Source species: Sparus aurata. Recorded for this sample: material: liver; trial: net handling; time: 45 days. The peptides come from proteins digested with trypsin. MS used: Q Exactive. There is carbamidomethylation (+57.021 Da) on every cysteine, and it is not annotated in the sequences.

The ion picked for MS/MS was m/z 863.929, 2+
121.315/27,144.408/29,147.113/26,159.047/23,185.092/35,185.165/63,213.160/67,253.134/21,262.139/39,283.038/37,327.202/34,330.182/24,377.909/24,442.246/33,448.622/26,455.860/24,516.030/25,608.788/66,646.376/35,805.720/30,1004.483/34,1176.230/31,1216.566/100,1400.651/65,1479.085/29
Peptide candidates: {"VLNPSPDDQDTVAIDK": 0.90}
Calculated mass: 1725.8421 Da; Explained intensity: 60%; Bond coverage: 7 of 15; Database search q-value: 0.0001; Protein match: Catechol-O-methyltransferase domain containing 1 (COMTD1, A0A671WL19); Observed mass: 1725.843 Da
Interpreted peaks: y_11 1216.566 | b_2 213.160 | y_11^2 608.788 | y_13 1400.651 | a_2 185.165 | y_2 262.139 | y_6 646.376 | int(PS) 185.092 | b_3 327.202 | y_9 1004.483 | y_1 147.113